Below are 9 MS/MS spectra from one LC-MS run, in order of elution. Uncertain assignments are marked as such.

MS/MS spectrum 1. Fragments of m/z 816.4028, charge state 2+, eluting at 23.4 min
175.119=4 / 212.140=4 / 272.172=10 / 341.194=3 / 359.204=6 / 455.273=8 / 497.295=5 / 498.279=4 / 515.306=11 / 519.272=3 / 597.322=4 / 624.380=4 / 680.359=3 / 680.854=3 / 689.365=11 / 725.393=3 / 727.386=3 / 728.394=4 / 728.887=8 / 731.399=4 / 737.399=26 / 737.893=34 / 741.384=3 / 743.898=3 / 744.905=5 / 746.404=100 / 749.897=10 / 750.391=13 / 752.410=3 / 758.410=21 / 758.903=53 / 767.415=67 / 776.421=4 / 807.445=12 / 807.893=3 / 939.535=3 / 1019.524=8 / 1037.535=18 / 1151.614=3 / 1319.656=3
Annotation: {"y1 +R": 175.119, "y2 +P": 272.172, "y3 +S": 359.204, "y4 +R": 515.306, "y6 +PD": 727.386, "b2 +[+304.2071]-YR": 624.380, "y3-H2O": 341.194, "y4-H2O": 497.295, "y4-NH3": 498.279, "b4-H3PO4": 807.445, "b6-H3PO4": 1019.524, "b9-H3PO4++": 680.359, "p-H3PO4++": 767.415, "p-NH3++": 807.893}
Plausible peptides:
  [+304.2071]-YRNS[+79.9663]PDRSPR, probability 0.95
Share of listed intensity explained: 29%
Precursor neutral mass: 1630.791 Da
Order not shown by the fragments: Y1-R2, N3-S4, P5-D6

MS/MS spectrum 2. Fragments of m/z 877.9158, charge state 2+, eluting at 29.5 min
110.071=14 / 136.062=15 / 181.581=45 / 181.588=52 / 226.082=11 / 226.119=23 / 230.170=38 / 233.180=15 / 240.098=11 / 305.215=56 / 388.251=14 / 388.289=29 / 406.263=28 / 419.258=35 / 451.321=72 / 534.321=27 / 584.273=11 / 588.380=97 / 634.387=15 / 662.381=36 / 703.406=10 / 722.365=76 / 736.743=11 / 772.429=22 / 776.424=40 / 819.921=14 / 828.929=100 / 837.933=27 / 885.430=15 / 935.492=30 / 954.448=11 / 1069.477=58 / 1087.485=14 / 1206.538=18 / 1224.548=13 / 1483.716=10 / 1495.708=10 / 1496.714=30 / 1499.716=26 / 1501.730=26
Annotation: {"y1 +K[+304.2071]": 451.321, "y2 +H": 588.380, "y3 +D": 703.406, "b1 +[+304.2071]-N": 419.258, "b4 +STD": 722.365, "b5 +Y": 885.430, "y4-H3PO4": 772.429, "y5-H3PO4": 935.492, "b6-H3PO4": 954.448, "b7-H3PO4": 1069.477, "b8-H3PO4": 1206.538, "p-H3PO4++": 828.929, "imm(H)": 110.071, "cleaved tag": 305.215}
Plausible peptides:
  [+304.2071]-NSTDYS[+79.9663]DHK[+304.2071], probability 0.99
Share of listed intensity explained: 51%
Source protein: Major facilitator superfamily-related transporter, putative (PF3D7_0614300, C6KSY4)
Precursor neutral mass: 1753.817 Da
Order not shown by the fragments: S2-D4

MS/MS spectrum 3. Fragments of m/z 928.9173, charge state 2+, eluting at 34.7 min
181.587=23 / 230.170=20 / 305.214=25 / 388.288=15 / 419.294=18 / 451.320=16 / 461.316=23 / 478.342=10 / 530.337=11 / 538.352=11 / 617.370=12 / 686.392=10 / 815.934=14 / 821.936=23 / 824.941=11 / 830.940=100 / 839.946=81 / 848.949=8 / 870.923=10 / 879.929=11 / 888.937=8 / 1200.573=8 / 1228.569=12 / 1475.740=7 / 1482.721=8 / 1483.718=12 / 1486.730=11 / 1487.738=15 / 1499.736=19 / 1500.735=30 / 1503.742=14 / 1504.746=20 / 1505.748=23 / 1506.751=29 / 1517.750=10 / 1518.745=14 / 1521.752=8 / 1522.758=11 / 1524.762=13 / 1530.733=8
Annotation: {"y1 +K[+304.2071]": 451.320, "y2 +S": 538.352, "b1 +[+304.2071]-R": 461.316, "b2-H3PO4": 530.337, "b3-H3PO4": 617.370, "p-H3PO4++": 879.929, "cleaved tag": 305.214}
Plausible peptides:
  [+304.2071]-RS[+79.9663]SS[+79.9663]NC[+57.0215]YSK[+304.2071], probability 0.20
  [+304.2071]-RS[+79.9663]SSNC[+57.0215]Y[+79.9663]SK[+304.2071], probability 0.20
  [+304.2071]-RSS[+79.9663]SNC[+57.0215]Y[+79.9663]SK[+304.2071], probability 0.15
  [+304.2071]-RSS[+79.9663]S[+79.9663]NC[+57.0215]YSK[+304.2071], probability 0.15
Positional isomers that this scan does not fully resolve.
Precursor neutral mass: 1855.820 Da

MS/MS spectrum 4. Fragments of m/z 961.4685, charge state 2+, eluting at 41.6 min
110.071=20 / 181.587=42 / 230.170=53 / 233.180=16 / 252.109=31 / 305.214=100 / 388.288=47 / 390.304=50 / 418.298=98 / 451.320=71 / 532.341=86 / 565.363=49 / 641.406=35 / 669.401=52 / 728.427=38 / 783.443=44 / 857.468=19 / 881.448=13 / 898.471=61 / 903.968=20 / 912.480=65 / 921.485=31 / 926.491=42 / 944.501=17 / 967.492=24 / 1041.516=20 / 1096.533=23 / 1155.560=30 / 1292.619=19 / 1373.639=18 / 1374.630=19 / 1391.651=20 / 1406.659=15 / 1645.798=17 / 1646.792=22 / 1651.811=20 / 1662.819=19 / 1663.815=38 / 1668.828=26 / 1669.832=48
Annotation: {"y1 +K[+304.2071]": 451.320, "y2 +N": 565.363, "y3 +Y": 728.427, "y4 +E": 857.468, "b1 +[+304.2071]-L": 418.298, "b2 +N": 532.341, "b3 +H": 669.401, "b4 +N": 783.443, "b5 +D": 898.471, "y5-H3PO4": 926.491, "y6-H3PO4": 1041.516, "y7-H3PO4": 1155.560, "y8-H3PO4": 1292.619, "y9-H3PO4": 1406.659, "b5-NH3": 881.448, "b6-H3PO4": 967.492, "b7-H3PO4": 1096.533, "b9-H3PO4": 1373.639, "a1": 390.304, "a3": 641.406, "p-H3PO4++": 912.480, "int NH": 252.109, "imm(H)": 110.071, "cleaved tag": 305.214, "b9-H3PO4 isotope": 1374.630}
Plausible peptides:
  [+304.2071]-LNHNDS[+79.9663]EYNK[+304.2071], probability 0.99
Share of listed intensity explained: 70%
Source protein: Uncharacterized protein (PF3D7_0825000, C0H4X7)
Precursor neutral mass: 1920.922 Da
Order not shown by the fragments: none

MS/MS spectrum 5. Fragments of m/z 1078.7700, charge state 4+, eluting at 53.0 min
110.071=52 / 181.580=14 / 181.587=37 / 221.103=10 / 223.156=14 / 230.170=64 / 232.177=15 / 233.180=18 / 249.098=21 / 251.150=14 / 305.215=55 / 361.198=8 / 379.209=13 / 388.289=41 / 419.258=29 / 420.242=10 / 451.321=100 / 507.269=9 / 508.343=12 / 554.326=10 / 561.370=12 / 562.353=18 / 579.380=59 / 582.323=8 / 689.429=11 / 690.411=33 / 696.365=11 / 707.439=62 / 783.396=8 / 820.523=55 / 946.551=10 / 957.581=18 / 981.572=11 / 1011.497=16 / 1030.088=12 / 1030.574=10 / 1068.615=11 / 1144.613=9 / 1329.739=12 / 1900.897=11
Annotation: {"y1 +K[+304.2071]": 451.321, "y2 +Q": 579.380, "y3 +Q": 707.439, "y4 +L": 820.523, "y5 +H": 957.581, "b1 +[+304.2071]-N": 419.258, "b2 +Y": 582.323, "b3 +N": 696.365, "b4 +S": 783.396, "b6 +NK[+304.2071]": 1329.739, "y2-H2O": 561.370, "y2-NH3": 562.353, "y3-H2O": 689.429, "y3-NH3": 690.411, "y6-NH3": 1068.615, "a2": 554.326, "int HL-CO": 223.156, "int HL": 251.150, "int QHL": 379.209, "int QHLQ": 507.269, "imm(H)": 110.071, "cleaved tag": 305.215}
Plausible peptides:
  [+304.2071]-NYNSNK[+304.2071]K[+304.2071]ET[+79.9663]T[+79.9663]DDEDEQQDQHLQQK[+304.2071], probability 0.65
  [+304.2071]-NYNS[+79.9663]NK[+304.2071]K[+304.2071]ET[+79.9663]TDDEDEQQDQHLQQK[+304.2071], probability 0.10
  [+304.2071]-NYNS[+79.9663]NK[+304.2071]K[+304.2071]ETT[+79.9663]DDEDEQQDQHLQQK[+304.2071], probability 0.10
Positional isomers that this scan does not fully resolve.
Source protein: Zinc finger protein, putative (PF3D7_1008100, Q8IJW2)
Precursor neutral mass: 4311.051 Da

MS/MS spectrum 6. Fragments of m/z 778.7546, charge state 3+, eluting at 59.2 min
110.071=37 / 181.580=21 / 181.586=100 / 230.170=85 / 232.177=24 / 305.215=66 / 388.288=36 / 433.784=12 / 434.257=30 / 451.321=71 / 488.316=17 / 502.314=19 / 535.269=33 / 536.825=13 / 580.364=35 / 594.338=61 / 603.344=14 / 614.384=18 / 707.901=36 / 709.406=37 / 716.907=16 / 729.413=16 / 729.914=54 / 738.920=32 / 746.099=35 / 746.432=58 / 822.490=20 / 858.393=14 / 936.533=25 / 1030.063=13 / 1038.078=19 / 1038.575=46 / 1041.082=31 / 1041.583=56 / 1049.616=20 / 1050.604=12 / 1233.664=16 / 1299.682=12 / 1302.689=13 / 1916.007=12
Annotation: {"y1 +K[+304.2071]": 451.321, "y2 +E": 580.364, "y3 +E": 709.406, "y4 +I": 822.490, "y5 +N": 936.533, "y6 +I": 1049.616, "b1 +[+304.2071]-E": 434.257, "b2++ +K[+304.2071]": 433.784, "b3++ +H": 502.314, "y8-H3PO4": 1233.664, "b4-H3PO4++": 536.825, "b5-H3PO4++": 594.338, "b7-H3PO4++": 707.901, "p-H3PO4+++": 746.099, "imm(H)": 110.071, "cleaved tag": 305.215, "p-H3PO4+++ isotope": 746.432}
Plausible peptides:
  [+304.2071]-EK[+304.2071]HS[+79.9663]DINIEEK[+304.2071], probability 0.99
Share of listed intensity explained: 46%
Source protein: Uncharacterized protein (PF3D7_1308400, C0H5A6)
Precursor neutral mass: 2333.242 Da
Order not shown by the fragments: S4-D5

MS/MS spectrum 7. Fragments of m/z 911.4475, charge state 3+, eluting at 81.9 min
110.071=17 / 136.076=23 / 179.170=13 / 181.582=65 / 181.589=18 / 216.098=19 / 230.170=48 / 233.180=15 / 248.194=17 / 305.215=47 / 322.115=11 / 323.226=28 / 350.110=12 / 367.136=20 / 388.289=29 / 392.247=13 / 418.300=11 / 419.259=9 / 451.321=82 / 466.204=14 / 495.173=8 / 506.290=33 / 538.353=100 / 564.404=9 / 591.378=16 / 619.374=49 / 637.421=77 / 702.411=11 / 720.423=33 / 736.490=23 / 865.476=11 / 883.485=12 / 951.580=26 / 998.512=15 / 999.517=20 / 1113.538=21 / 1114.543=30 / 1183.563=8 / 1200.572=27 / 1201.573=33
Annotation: {"y1 +K[+304.2071]": 451.321, "y2 +S": 538.353, "y3 +V": 637.421, "y4 +V": 736.490, "y6 +SQ": 951.580, "b1 +[+304.2071]-S": 392.247, "b2 +N": 506.290, "b3 +I": 619.374, "b4 +T": 720.423, "b5 +Y": 883.485, "b6 +D": 998.512, "b7 +D": 1113.538, "b8 +S": 1200.572, "b4-H2O": 702.411, "b5-H2O": 865.476, "a3": 591.378, "int SQ": 216.098, "int TYDD": 495.173, "imm(Y)": 136.076, "cleaved tag": 305.215, "b8 isotope": 1201.573}
Plausible peptides:
  [+304.2071]-SNITYDDSSS[+79.9663]NNVSQVVSK[+304.2071], probability 0.55
  [+304.2071]-SNITYDDSS[+79.9663]SNNVSQVVSK[+304.2071], probability 0.40
Positional isomers that this scan does not fully resolve.
Source protein: Uncharacterized protein (PF3D7_1224100, Q8I5H6)
Precursor neutral mass: 2731.321 Da

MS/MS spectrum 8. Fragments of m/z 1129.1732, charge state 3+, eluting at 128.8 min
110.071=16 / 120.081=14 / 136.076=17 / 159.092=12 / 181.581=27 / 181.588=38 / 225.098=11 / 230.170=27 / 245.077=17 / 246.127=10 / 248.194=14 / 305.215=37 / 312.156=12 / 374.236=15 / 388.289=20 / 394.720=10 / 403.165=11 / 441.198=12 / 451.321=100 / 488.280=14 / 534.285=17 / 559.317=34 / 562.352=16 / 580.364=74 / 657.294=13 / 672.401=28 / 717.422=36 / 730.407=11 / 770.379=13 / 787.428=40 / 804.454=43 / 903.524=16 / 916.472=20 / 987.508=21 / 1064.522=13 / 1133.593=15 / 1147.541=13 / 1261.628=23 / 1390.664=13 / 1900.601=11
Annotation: {"y1 +K[+304.2071]": 451.321, "y2 +E": 580.364, "y3 +H": 717.422, "y4 +S": 804.454, "y5 +V": 903.524, "y8 +END": 1261.628, "b3 +[+304.2071]-S[+79.9663]NA": 657.294, "b4 +L": 770.379, "y2-H2O": 562.352, "b2-H3PO4": 488.280, "b3-H3PO4": 559.317, "b4-H3PO4": 672.401, "b5-H3PO4": 787.428, "b6-H3PO4": 916.472, "b7-H3PO4": 987.508, "b8-H3PO4": 1147.541, "int SH": 225.098, "int DE": 245.077, "int C[+57.0215]LE": 403.165, "imm(H)": 110.071, "cleaved tag": 305.215}
Plausible peptides:
  [+304.2071]-S[+79.9663]NALDEAC[+57.0215]LELS[+79.9663]EEVENDVSHEK[+304.2071], probability 0.99
Share of listed intensity explained: 66%
Source protein: Chromatin assembly factor 1 protein WD40 domain, putative (PF3D7_0110700, Q8I238)
Precursor neutral mass: 3384.498 Da
Order not shown by the fragments: S1-A3, D5-V15, E16-D18

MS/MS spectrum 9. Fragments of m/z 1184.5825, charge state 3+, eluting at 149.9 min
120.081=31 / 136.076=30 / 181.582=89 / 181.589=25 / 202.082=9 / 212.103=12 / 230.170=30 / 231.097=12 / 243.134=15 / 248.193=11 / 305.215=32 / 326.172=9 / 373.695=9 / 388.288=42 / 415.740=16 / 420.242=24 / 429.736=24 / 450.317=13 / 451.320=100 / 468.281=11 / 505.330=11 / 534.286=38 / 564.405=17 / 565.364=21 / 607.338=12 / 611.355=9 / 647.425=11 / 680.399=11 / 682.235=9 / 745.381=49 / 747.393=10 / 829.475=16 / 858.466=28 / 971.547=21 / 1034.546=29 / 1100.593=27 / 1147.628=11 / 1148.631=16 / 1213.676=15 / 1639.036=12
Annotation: {"y1 +K[+304.2071]": 451.320, "y2 +N": 565.364, "b1 +[+304.2071]-D": 420.242, "b2 +N": 534.286, "b4 +PN": 745.381, "b5 +I": 858.466, "b6 +L": 971.547, "b7 +E": 1100.593, "b8 +I": 1213.676, "y7-H3PO4": 1034.546, "y8-H3PO4": 1147.628, "int NS": 202.082, "int NP": 212.103, "int TE": 231.097, "int LE": 243.134, "int PNILEI": 680.399, "imm(Y)": 136.076, "cleaved tag": 305.215, "y8-H3PO4 isotope": 1148.631}
Plausible peptides:
  [+304.2071]-DNPNILEITEEQIYNSELGIS[+79.9663]DDNK[+304.2071], probability 0.99
Share of listed intensity explained: 55%
Source protein: ethanolamine-phosphate cytidylyltransferase (PF3D7_1347700, Q8IDM2)
Precursor neutral mass: 3550.726 Da
Order not shown by the fragments: P3-N4, T9-D23

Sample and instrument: Material from Plasmodium falciparum 3D7 was analysed. Digest: trypsin. These are HCD spectra acquired on Orbitrap Eclipse.